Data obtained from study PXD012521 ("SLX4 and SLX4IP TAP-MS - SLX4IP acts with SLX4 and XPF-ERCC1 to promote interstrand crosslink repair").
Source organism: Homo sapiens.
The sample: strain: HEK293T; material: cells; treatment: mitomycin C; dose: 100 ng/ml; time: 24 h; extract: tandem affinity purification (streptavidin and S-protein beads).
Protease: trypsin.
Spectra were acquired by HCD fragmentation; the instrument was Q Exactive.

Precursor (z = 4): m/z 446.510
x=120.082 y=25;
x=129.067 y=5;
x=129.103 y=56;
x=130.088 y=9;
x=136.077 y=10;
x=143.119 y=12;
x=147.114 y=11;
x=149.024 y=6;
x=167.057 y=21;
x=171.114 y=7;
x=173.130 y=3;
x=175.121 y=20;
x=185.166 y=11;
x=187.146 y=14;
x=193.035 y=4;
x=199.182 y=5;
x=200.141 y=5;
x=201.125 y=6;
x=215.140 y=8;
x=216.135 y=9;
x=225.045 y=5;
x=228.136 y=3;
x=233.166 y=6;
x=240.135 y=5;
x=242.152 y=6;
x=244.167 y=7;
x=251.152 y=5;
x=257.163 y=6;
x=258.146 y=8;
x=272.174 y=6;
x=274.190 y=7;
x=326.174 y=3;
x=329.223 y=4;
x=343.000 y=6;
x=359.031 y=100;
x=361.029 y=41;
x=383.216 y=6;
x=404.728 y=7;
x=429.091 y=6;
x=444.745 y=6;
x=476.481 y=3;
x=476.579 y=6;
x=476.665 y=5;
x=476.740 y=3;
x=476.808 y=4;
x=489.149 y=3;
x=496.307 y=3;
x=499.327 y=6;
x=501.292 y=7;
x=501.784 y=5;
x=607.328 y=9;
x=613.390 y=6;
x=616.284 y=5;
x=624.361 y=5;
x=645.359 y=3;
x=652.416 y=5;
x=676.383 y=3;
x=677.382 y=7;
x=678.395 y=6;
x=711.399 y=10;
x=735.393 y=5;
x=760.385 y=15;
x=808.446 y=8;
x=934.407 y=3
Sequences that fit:
1) AGLSKLPDLKDAEAVQK | 90%
Matched intensity: 23%; Protein: Mitochondrial import receptor subunit TOM20 homolog (TOMM20, Q15388); Position in protein: 52-68; Neutral mass: 1782.011 Da; Residues the ladder does not order: A1-G2, S4-L6, P7-D8, A12-Q16
Matched peaks: 147.114 (y1 +K) | 645.359 (y6) | 760.385 (y7 +D) | 444.745 (y8^2 +K) | 501.292 (y9^2 +L) | 607.328 (y11^2 +PD) | 129.067 (b2 +AG) | 242.152 (b3 +L) | 129.103 (y1-18) | 130.088 (y1-17) | 257.163 (y2-18) | 258.146 (y2-17) | 383.216 (b8-17^2)